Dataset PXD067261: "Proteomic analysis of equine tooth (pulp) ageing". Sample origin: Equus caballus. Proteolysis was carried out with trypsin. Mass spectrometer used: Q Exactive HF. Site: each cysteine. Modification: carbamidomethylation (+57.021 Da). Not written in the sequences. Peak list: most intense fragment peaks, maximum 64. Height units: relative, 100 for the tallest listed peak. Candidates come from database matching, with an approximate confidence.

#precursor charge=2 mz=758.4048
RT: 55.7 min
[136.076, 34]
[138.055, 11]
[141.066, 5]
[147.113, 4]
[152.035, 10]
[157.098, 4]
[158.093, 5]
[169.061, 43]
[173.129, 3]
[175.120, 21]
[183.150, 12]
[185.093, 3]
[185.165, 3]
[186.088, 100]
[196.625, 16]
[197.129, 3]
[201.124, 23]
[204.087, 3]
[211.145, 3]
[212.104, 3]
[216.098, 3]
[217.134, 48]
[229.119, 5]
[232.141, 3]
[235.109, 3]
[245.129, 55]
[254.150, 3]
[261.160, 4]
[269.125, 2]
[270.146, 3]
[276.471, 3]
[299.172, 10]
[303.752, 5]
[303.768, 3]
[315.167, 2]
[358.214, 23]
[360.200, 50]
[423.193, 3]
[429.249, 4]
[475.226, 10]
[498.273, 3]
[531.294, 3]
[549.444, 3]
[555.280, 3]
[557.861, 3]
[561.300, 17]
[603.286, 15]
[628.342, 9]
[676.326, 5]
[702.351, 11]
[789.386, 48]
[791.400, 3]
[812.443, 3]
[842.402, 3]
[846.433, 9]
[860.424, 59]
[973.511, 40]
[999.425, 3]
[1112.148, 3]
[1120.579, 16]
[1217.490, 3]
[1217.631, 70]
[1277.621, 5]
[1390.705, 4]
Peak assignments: 175.120 is y1 | 232.141 is y2 | 360.200 is y3 | 475.226 is y4 | 603.286 is y5 | 702.351 is y6 | 789.386 is y7 | 860.424 is y8 | 973.511 is y9 | 1120.579 is y10 | 1217.631 is y11 | 186.088 is b2 | 299.172 is b3 | 169.061 is b2-NH3 | 158.093 is a2 | 183.150 is int(LP-CO) | 211.145 is int(LP) | 217.134 is int(PF-CO) | 245.129 is int(PF) | 261.160 is int(FL) | 315.167 is int(SVQ) | 358.214 is int(LPF) | 429.249 is int(PFLA)
Proposed sequence: GQLPFLASVQDQGR
Probability: 0.99
Modifications: none
Calculated mass: 1514.7841 Da
Matched intensity: 73%
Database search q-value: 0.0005
From protein: Azurocidin (AZU1, A0A3Q2HZX9)
Organism: Equus caballus
Neutral mass: 1514.795 Da
Order taken from the database: G1-Q2